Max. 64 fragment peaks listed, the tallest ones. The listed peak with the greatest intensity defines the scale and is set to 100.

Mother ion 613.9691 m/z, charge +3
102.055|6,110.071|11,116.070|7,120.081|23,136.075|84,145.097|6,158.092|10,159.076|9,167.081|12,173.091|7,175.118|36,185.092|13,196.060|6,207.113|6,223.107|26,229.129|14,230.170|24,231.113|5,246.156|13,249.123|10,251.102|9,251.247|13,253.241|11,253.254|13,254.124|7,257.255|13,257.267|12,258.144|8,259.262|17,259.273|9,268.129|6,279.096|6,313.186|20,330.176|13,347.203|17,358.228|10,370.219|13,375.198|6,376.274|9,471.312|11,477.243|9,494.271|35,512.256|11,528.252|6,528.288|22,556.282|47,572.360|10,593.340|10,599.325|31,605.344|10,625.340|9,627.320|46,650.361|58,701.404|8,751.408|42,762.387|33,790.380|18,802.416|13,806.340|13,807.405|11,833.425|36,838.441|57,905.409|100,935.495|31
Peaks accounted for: 175.12 y1 +R | 246.16 y2 +A | 347.20 y3 +T | 494.27 y4 +F | 593.34 y5 +V | 650.36 y6 +G | 751.41 y7 +T | 838.44 y8 +S | 935.50 y9 +P | 370.22 b3 +VNR | 556.28 b5 +GE | 627.32 b6 +A | 790.38 b7 +Y | 905.41 b8 +D | 158.09 y1-NH3 | 229.13 y2-NH3 | 330.18 y3-NH3 | 477.24 y4-NH3 | 528.29 a5 | 599.33 a6 | 762.39 a7 | 145.10 int. TA-CO | 159.08 int. TG | 167.08 int. PS-H2O | 173.09 int. TA | 185.09 int. PS | 231.11 int. FT-H2O | 249.12 int. FT | 251.10 int. YD-CO | 258.14 int. TGV | 279.10 int. YD | 102.06 imm. E | 120.08 imm. F | 136.08 imm. Y
Best match: VNRGEAYDPSTGVFTAR
Conf.: 0.99
Mods: none
Molecular formula: C79H122N24O27
Precursor mass error: -3.1 ppm
Share of listed intensity explained: 70%
Bonds covered: 13 of 16
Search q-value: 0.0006
Precursor neutral mass: 1838.885 Da

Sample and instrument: The analysed material came from Mytilus galloprovincialis. The sample: material: oocytes; multiplexed conditions: seawater control, DMSO 1.5 M, ethylene glycol 1.5 M, each cryoprotectant with flash freezing or monitored slow freezing; fraction: 1. Peptides were generated by digestion with trypsin. The experiment used LTQ Orbitrap Elite as its mass spectrometer.